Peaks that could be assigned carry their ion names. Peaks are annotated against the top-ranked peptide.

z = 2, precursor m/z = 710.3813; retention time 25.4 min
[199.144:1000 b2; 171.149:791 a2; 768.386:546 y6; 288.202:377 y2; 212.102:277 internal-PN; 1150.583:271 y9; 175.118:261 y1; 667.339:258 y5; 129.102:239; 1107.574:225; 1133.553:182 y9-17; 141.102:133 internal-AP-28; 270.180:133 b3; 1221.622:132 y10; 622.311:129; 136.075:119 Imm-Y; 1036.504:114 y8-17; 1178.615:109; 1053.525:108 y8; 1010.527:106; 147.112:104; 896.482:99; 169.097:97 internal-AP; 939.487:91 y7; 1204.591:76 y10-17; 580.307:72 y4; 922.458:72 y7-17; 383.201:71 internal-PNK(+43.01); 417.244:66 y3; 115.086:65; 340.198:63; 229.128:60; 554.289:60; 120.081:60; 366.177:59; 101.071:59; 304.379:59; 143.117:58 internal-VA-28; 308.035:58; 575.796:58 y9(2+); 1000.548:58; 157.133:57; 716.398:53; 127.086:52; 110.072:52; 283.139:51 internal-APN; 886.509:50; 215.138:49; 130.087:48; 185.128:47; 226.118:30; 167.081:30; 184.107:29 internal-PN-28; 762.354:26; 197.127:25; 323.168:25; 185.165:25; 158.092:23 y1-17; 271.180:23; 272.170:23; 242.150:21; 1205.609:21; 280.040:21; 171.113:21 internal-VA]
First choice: VVAPNK(+43.01)TSYELR (confidence 0.90)
Modifications: carbamylation on K6
Theoretical neutral mass: 1418.7518 Da
Precursor mass error: -2.6 ppm
Intensity explained: 71%
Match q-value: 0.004
Protein: Large ribosomal subunit protein eL22 (PCOR1329_LOCUS67024, A0ABN9WJR8)
Measured neutral mass: 1418.748 Da

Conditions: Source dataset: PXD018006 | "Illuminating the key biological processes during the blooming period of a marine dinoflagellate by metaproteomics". Sample species: Prorocentrum donghaiense. The sample: material: cells (field phytoplankton); setting: coastal sea, dinoflagellate bloom area; extract: tryptic peptides, high-pH reversed-phase fraction. Protease used: trypsin. Note that the data were acquired on Q Exactive HF with HCD fragmentation.